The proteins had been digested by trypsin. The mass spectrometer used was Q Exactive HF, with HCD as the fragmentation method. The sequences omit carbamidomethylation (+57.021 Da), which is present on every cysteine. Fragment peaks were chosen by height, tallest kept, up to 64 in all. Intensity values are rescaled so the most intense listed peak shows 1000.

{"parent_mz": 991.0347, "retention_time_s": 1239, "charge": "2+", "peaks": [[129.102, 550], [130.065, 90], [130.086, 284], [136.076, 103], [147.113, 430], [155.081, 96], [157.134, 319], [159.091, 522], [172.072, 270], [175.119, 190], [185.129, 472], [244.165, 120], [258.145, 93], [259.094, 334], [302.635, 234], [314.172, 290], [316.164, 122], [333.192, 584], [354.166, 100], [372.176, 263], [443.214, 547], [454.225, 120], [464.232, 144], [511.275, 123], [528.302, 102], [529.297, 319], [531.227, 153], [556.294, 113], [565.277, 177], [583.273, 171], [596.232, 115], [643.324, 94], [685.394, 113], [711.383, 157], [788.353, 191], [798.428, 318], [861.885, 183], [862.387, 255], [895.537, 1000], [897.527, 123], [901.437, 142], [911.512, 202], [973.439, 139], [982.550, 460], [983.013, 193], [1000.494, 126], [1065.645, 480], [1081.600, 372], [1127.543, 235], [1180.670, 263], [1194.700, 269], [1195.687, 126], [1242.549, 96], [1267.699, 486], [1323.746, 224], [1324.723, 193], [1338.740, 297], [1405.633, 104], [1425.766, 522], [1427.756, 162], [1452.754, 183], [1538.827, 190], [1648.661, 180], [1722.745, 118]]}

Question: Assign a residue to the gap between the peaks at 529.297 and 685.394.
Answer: Observed 156.097, residue mass 156.101, matched to arginine (R).

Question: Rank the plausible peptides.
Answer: ALEELSASDGLPLRPGVEK [near certain]

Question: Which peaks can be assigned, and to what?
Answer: 147.113 (y1), 529.297 (y5), 685.394 (y6), 895.537 (y8), 1065.645 (y10), 1180.670 (y11), 1267.699 (y12), 1338.740 (y13), 1425.766 (y14), 1538.827 (y15), 185.129 (b2), 314.172 (b3), 443.214 (b4), 556.294 (b5), 643.324 (b6), 973.439 (b10), 1452.754 (b14), 129.102 (y1-H2O), 130.086 (y1-NH3), 258.145 (y2-H2O), 157.134 (a2), 528.302 (a5), 155.081 (int PG), 259.094 (int EE), 354.166 (int LEE-H2O), 372.176 (int LEE)

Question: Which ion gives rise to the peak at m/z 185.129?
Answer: Ion b2 is the peak at m/z 185.129: the first 2 residues (AL), charge 1+.

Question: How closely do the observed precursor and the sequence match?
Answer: Theory gives m/z 991.0337; the error is then +1.0 ppm.

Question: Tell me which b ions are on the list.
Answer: b2, b3, b4, b5, b6, b10 and b14.